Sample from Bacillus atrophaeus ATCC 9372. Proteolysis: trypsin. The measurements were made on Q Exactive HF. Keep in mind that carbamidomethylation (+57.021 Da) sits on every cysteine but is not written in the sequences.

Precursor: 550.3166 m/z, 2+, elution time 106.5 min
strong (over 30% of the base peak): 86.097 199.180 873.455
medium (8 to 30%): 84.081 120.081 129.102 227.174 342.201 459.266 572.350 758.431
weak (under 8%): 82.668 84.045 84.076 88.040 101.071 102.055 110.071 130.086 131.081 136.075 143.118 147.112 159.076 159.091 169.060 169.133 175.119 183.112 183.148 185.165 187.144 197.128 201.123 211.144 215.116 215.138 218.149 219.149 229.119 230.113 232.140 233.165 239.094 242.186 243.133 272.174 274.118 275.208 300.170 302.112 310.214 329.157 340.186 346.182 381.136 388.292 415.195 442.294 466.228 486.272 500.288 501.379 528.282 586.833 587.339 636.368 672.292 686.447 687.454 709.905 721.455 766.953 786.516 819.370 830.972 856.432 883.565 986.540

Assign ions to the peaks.
y1 +R = 175.119 | y2 +G = 232.140 | y3 +N = 346.182 | y4 +L = 459.266 | y5 +I = 572.350 | y6 +W = 758.431 | y7 +D = 873.455 | y8 +I = 986.540 | b2 +II = 227.174 | b3 +D = 342.201 | b4 +W = 528.282 | y2-NH3 = 215.116 | y3-NH3 = 329.157 | y7-NH3 = 856.432 | a2 = 199.180 | a4 = 500.288 | int(ID-CO) = 201.123 | int(ID) = 229.119 | int(WI-CO) = 272.174 | int(DW-CO) = 274.118 | int(WI) = 300.170 | int(DW) = 302.112 | int(IDW) = 415.195 | imm L/I = 86.097 | imm D = 88.040 | imm W = 159.091

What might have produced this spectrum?
- IIDWILNGR [almost certain]

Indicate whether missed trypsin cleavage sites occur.
No missed sites.

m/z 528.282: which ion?
m/z 528.282 is assigned as b4, that is, the first 4 residues (IIDW), charge 1+.

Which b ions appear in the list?
b2, b3 and b4.

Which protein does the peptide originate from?
Nucleotidyltransferase-like domain-containing protein (BATR1942_01950, A0ABM5LU24), residues 86 to 94.